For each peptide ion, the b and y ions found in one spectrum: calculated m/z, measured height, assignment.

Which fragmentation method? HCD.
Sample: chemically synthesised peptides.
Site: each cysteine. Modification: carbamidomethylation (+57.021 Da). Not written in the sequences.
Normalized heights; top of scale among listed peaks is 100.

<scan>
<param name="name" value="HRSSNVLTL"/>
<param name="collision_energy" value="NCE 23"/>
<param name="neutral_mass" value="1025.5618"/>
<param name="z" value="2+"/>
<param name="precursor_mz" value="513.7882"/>
<m_z>132.1019 233.1496 291.6408 294.1673 341.1750 346.2336 397.7170 448.2408 582.2743 681.3427 794.4268 895.4744</m_z>
<abundance>4 49 1 2 39 5 64 100 3 34 65 5</abundance>
<ann>"y1+" "y2+" "b5++" "b2+" "b6++" "y3+" "b7++" "b8++" "b5+" "b6+" "b7+" "b8+"</ann>
</scan>

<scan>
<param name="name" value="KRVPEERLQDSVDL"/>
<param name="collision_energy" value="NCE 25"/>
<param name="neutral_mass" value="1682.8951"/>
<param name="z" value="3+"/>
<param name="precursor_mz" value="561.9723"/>
<m_z>132.1019 247.1288 346.1973 504.8011 568.8304 626.3439 669.8599 719.3940 776.9075 778.4073</m_z>
<abundance>39 69 1 1 6 10 19 97 100 8</abundance>
<ann>"y1+" "y2+" "y3+" "b8++" "b9++" "b10++" "b11++" "b12++" "b13++" "y13++"</ann>
</scan>

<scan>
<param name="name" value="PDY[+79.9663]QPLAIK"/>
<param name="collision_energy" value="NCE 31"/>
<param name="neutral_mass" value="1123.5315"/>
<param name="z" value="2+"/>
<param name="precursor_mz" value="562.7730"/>
<m_z>147.1128 213.0870 260.1969 331.2340 444.3181 456.1166 541.3708 584.1752 669.4294 681.2280 794.3121 865.3492 912.4590 978.4332 1027.4860</m_z>
<abundance>100 25 49 35 2 48 47 94 2 26 30 65 25 9 47</abundance>
<ann>"y1+" "b2+" "y2+" "y3+" "y4+" "b3+" "y5+" "b4+" "y6+" "b5+" "b6+" "b7+" "y7+" "b8+" "y8+"</ann>
</scan>

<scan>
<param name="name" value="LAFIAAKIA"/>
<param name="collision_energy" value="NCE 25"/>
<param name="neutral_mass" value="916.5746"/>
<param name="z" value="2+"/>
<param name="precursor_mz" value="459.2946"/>
<m_z>185.1284 203.1390 293.6998 331.2340 332.1969 358.2287 367.2340 402.2711 402.7525 414.7707 445.2809 473.3082 516.3181 586.3923 715.4501 733.4607 804.4978 828.5342</m_z>
<abundance>55 6 2 11 50 3 31 19 1 1 7 100 5 46 14 62 19 6</abundance>
<ann>"b2+" "y2+" "y6++" "y3+" "b3+" "b7++" "y7++" "y4+" "y8++" "b8++" "b4+" "y5+" "b5+" "y6+" "b7+" "y7+" "y8+" "b8+"</ann>
</scan>

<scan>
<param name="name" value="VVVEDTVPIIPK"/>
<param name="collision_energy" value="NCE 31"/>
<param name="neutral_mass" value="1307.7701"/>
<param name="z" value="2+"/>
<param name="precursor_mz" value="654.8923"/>
<m_z>147.1128 199.1441 244.1656 298.2125 357.2496 427.2551 470.3337 555.8239 567.3865 643.3297 666.4549 742.3981 767.5026 882.5295 1011.5721 1110.6405 1209.7089</m_z>
<abundance>6 100 67 15 13 4 1 1 66 6 9 2 14 41 43 43 1</abundance>
<ann>"y1+" "b2+" "y2+" "b3+" "y3+" "b4+" "y4+" "y10++" "y5+" "b6+" "y6+" "b7+" "y7+" "y8+" "y9+" "y10+" "y11+"</ann>
</scan>

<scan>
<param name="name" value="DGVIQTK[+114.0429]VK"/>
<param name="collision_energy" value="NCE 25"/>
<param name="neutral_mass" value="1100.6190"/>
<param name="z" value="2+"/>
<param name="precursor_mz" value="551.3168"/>
<m_z>147.1128 173.0557 246.1812 272.1241 359.2163 385.2082 415.7584 465.2926 488.3191 493.8033 513.2667 589.3668 614.3144 717.4254 830.5094 856.4523 929.5778 955.5207</m_z>
<abundance>11 6 8 90 2 21 35 9 12 6 6 46 4 97 100 4 1 7</abundance>
<ann>"y1+" "b2+" "y2+" "b3+" "y5++" "b4+" "y6++" "y7++" "y3+" "y8++" "b5+" "y4+" "b6+" "y5+" "y6+" "b7+" "y7+" "b8+"</ann>
</scan>

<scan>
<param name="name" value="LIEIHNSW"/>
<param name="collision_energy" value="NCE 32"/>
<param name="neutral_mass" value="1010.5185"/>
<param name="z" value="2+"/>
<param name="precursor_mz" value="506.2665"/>
<m_z>205.0972 227.1754 292.1292 356.2180 393.1825 406.1721 449.7245 469.3021 543.2310 606.3610 656.3151 720.4039 785.3577 807.4359 898.4418</m_z>
<abundance>25 40 10 9 3 7 2 2 74 4 27 4 100 9 31</abundance>
<ann>"y1+" "b2+" "y2+" "b3+" "y6++" "y3+" "y7++" "b4+" "y4+" "b5+" "y5+" "b6+" "y6+" "b7+" "y7+"</ann>
</scan>

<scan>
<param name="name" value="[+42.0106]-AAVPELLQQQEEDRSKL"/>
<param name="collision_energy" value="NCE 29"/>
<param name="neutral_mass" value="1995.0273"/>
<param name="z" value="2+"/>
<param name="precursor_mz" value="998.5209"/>
<m_z>185.0921 260.1969 284.1605 347.2289 381.2133 503.3300 510.2558 618.3569 623.3399 687.3546 736.4240 743.8966 747.3995 856.9443 876.4421 906.4785 941.9971 1004.5007 1132.5593 1260.6179 1373.7019 1486.7860 1615.8286 1712.8813</m_z>
<abundance>23 2 25 2 1 8 4 4 6 2 2 7 4 100 4 10 11 6 8 10 8 2 1 23</abundance>
<ann>"b2+" "y2+" "b3+" "y3+" "b4+" "y4+" "b5+" "y5+" "b6+" "y11++" "b7+" "y12++" "y6+" "y14++" "y7+" "y15++" "y16++" "y8+" "y9+" "y10+" "y11+" "y12+" "y13+" "y14+"</ann>
</scan>

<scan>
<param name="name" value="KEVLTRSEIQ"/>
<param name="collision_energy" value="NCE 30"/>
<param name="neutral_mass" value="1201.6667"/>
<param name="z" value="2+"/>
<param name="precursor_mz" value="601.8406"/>
<m_z>147.0764 258.1448 260.1605 357.2133 470.2973 472.2640 528.8060 632.3362 727.4461 733.3839 814.4781 846.4680 943.5208 945.5364 1056.6047 1074.5790</m_z>
<abundance>76 16 16 20 7 27 36 9 3 38 3 58 27 100 37 80</abundance>
<ann>"y1+" "b2+" "y2+" "b3+" "b4+" "b8++" "b9++" "y5+" "b6+" "y6+" "b7+" "y7+" "b8+" "y8+" "b9+" "y9+"</ann>
</scan>

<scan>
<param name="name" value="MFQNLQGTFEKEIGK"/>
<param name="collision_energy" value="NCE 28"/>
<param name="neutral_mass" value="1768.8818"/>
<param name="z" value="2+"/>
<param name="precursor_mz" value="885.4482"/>
<m_z>147.1128 204.1343 279.1162 317.2183 407.1747 446.2609 521.2177 574.3559 634.3018 682.3644 703.3985 727.3427 746.3937 762.3604 819.9279 850.4669 951.5146 1008.5360 1136.5946 1249.6787 1363.7216 1453.6780 1491.7802 1566.7621</m_z>
<abundance>32 69 16 31 31 24 29 18 47 14 11 9 53 10 37 19 9 100 64 41 48 21 9 33</abundance>
<ann>"y1+" "y2+" "b2+" "y3+" "b3+" "y4+" "b4+" "y5+" "b5+" "y12++" "y6+" "b12++" "y13++" "b6+" "y14++" "y7+" "y8+" "y9+" "y10+" "y11+" "y12+" "b12+" "y13+" "b13+"</ann>
</scan>